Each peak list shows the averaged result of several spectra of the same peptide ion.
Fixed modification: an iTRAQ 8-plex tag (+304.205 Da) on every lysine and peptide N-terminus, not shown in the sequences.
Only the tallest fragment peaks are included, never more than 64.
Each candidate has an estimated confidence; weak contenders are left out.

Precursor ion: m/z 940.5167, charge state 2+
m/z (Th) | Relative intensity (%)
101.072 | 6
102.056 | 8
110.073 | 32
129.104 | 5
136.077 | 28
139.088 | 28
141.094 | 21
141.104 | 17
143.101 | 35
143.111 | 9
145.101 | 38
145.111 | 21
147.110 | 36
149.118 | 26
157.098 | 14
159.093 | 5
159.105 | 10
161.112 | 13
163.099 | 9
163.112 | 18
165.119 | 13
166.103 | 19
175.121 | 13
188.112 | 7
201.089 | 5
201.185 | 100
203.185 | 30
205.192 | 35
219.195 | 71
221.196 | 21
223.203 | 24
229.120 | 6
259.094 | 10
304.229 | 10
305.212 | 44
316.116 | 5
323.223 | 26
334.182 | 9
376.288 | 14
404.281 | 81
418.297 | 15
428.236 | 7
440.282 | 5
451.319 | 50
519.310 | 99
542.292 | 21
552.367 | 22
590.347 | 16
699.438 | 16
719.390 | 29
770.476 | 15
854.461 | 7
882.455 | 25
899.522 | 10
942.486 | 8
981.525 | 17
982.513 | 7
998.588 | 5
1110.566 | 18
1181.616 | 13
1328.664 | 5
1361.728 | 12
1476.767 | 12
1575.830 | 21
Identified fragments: 451.319 [y1 +K], 552.367 [y2 +T], 699.438 [y3 +F], 770.476 [y4 +A], 899.522 [y5 +E], 998.588 [y6 +V], 1361.728 [y9 +AEY], 1476.767 [y10 +N(deam)], 404.281 [b1 +V], 519.310 [b2 +N(deam)], 590.347 [b3 +A], 719.390 [b4 +E], 882.455 [b5 +Y], 981.525 [b6 +V], 1110.566 [b7 +E], 1181.616 [b8 +A], 1328.664 [b9 +F], 376.288 [a1], 854.461 [a5], 316.116 [N(deam)AE internal], 102.056 [imm(E)], 136.077 [imm(Y)], 305.212 [intact tag], 982.513 [b6 iso1]
Call: VN(deam)AEYVEAFTK
Confidence in the match: 99%
Could also be: none
Modifications: deamidation on N2; Bonds covered: 10 of 10; Species: Escherichia coli

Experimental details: The biological material was derived from Escherichia coli. Method used for fragmentation: HCD.